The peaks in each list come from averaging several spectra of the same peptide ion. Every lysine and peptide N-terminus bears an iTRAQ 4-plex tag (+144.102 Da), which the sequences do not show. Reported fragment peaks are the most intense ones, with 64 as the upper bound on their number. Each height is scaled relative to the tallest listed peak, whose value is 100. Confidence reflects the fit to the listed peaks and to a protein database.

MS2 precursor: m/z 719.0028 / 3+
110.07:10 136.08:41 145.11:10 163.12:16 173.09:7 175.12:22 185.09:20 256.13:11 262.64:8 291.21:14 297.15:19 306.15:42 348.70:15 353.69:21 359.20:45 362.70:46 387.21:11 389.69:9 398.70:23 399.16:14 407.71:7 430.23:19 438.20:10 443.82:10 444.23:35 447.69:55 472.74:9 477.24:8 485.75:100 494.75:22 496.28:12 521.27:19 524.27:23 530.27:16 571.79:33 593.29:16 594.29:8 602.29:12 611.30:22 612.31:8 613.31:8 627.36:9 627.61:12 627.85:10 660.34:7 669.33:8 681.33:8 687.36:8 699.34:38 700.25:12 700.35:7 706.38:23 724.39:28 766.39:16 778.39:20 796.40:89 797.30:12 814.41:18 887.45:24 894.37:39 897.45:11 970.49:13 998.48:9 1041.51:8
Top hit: NQHSLYTATTPPSSS(ph)PSR
Match confidence: high
Other contenders: NQHSLYTATTPPSS(ph)SPSR (very low)
Positional isomers that this scan does not fully resolve.
PTMs: phosphorylation on S15; Formula: C85[13C]3H140N26[15N]O34P; Calculated mass: 2153.9865 Da; Share of listed intensity explained: 79%; Cleavages seen: 11 of 17; Protein: TGF-beta-activated kinase 1 and MAP3K7-binding protein 3 (Tab3, Q571K4); Protein positions: 399-416; Organism: Mus musculus
Peak identities (best match): 175.12 is y1; 359.20 is y3; 399.16 is y7++; 894.37 is y8; 447.69 is y8++; 387.21 is b2; 524.27 is b3; 262.64 is b3++; 611.30 is b4; 306.15 is b4++; 724.39 is b5; 362.70 is b5++; 887.45 is b6; 444.23 is b6++; 494.75 is b7++; 530.27 is b8++; 602.29 is y6-H3PO4; 699.34 is y7-H3PO4; 796.40 is y8-H3PO4; 398.70 is y8-H3PO4++; 897.45 is y9-H3PO4; 998.48 is y10-H3PO4; 593.29 is b4-H2O; 297.15 is b4-H2O++; 706.38 is b5-H2O; 353.69 is b5-H2O++; 970.49 is b7-H2O; 485.75 is b7-H2O++; 1041.51 is b8-H2O; 521.27 is b8-H2O++; 571.79 is b9-H2O++; 496.28 is a3; 173.09 is int. TA; 185.09 is int. PS; 110.07 is imm. H; 136.08 is imm. Y; 145.11 is tag ion; 594.29 is b4-H2O isotope; 612.31 is b4 isotope; 700.35 is y7-H3PO4 isotope

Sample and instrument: The analysed material came from Mus musculus. The fragmentation method was HCD.